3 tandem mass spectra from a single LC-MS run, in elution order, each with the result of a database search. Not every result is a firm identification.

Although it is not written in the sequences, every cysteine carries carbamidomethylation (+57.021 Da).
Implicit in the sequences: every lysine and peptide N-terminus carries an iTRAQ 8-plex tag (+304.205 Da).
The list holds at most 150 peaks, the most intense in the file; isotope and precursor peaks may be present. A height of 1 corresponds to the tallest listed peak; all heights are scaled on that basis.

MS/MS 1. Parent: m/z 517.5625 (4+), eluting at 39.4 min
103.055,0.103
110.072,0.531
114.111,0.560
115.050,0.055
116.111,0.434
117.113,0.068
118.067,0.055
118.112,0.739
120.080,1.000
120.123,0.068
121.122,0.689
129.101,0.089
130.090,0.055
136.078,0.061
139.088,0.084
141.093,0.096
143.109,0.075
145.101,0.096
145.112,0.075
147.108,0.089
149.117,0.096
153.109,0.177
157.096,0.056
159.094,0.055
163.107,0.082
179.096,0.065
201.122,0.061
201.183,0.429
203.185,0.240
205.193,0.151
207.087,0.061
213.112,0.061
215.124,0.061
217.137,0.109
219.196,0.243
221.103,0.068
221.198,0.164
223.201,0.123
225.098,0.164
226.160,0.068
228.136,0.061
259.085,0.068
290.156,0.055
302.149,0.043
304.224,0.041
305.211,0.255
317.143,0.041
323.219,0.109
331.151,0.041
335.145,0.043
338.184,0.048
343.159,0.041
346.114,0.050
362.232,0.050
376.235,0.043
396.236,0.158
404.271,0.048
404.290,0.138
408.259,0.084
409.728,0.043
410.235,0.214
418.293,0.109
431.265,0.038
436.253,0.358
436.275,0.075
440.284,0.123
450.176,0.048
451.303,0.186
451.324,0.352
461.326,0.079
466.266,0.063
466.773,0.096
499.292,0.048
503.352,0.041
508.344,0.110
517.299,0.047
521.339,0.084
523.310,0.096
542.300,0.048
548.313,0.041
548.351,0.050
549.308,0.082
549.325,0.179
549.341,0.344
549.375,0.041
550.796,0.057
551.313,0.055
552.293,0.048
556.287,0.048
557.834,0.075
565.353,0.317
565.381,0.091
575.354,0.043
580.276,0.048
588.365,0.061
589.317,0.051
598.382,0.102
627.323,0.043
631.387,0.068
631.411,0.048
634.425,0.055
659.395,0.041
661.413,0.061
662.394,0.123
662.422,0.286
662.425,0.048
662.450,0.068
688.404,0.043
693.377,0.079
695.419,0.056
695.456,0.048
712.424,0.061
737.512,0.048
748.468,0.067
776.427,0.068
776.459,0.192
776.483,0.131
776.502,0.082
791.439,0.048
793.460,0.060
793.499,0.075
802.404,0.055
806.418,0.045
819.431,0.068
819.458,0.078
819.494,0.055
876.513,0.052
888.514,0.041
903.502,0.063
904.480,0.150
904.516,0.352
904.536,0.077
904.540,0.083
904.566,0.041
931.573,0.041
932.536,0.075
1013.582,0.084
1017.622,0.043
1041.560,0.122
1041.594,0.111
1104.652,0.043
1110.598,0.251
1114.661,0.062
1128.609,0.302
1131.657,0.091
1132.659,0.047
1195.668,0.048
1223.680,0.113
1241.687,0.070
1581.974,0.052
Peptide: no confident match

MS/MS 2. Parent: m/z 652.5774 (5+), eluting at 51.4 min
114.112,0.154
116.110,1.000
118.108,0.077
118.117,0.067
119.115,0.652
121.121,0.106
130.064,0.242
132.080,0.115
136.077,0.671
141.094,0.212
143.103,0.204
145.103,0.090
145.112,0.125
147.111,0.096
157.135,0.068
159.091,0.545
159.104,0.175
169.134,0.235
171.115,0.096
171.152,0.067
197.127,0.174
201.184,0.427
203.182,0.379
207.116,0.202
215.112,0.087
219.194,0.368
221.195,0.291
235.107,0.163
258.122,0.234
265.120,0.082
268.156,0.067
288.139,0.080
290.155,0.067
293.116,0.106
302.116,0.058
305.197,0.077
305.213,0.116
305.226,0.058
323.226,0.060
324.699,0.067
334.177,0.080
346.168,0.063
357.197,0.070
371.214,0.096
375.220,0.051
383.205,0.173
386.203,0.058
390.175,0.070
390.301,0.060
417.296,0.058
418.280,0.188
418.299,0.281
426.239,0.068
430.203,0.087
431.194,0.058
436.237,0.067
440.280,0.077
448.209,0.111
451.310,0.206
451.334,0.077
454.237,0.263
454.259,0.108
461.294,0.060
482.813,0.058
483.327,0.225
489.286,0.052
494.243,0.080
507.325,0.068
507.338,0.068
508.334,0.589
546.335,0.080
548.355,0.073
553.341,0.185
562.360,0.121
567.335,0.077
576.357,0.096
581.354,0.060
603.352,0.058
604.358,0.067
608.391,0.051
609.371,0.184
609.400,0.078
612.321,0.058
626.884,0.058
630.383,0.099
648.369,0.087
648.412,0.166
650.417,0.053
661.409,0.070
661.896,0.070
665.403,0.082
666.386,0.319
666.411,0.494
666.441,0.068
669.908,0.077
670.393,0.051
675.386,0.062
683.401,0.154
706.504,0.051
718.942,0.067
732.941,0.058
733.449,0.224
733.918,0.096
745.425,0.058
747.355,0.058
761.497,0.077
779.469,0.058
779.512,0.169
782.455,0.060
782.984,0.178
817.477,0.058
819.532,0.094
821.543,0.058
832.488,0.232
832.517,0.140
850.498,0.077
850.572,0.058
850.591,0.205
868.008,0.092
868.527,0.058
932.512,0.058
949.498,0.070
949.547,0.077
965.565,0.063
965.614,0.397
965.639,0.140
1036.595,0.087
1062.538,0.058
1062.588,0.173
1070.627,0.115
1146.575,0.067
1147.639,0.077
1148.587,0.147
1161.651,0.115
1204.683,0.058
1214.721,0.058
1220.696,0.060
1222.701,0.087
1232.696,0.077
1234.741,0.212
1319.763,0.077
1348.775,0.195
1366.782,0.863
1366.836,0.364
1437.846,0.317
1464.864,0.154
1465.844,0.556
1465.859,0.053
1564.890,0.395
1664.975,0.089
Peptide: unidentified

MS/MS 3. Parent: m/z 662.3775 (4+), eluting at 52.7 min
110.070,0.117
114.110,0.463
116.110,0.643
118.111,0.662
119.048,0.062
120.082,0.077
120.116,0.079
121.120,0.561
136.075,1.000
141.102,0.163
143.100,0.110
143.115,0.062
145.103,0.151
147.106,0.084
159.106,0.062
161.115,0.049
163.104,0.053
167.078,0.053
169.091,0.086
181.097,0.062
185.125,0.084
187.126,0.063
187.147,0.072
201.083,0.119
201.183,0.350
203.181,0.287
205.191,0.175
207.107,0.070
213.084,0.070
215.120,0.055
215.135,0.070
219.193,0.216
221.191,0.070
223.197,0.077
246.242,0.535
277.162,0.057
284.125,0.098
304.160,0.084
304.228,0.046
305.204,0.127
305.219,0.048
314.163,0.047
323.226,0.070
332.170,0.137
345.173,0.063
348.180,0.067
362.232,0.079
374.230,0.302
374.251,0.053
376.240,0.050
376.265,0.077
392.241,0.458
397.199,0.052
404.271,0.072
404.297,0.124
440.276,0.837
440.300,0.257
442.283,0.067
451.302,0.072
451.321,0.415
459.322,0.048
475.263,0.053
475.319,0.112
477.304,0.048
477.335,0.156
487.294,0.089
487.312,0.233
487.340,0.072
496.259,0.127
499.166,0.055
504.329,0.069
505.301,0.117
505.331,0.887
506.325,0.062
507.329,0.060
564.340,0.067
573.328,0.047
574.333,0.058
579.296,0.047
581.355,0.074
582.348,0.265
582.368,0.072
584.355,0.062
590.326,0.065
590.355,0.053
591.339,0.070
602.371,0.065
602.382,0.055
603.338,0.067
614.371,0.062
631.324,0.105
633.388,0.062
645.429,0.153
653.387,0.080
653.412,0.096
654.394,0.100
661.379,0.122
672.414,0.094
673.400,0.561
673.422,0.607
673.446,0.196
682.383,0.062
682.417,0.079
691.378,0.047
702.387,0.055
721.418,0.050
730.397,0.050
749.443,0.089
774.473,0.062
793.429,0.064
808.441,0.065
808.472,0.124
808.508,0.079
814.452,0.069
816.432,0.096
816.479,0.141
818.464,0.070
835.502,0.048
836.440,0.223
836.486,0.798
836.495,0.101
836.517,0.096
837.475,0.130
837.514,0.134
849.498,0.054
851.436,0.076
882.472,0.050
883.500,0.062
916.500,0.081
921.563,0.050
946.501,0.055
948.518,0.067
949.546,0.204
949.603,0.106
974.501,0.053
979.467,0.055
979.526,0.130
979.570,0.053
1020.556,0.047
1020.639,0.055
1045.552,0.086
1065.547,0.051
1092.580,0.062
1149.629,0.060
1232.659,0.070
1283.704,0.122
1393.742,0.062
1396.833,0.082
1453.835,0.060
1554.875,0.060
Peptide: SLQCEGLKDTVENLK, very low, 30%; another sequence or form, moderate, 70%
Matched peaks: 451.321 [y1], 392.241 [b1], 505.331 [b2], 633.388 [b3], 793.429 [b4], 1092.580 [b7], 487.312 [b2-H2O], 477.335 [a2], 114.110 [reporter ion], 116.110 [reporter ion], 118.111 [reporter ion], 120.116 [reporter ion], 121.120 [reporter ion]

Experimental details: Organism of origin: Felis catus. Recorded for this sample: time: 7 days post-infection. The protease used was trypsin. The peptides were measured on TripleTOF 5600.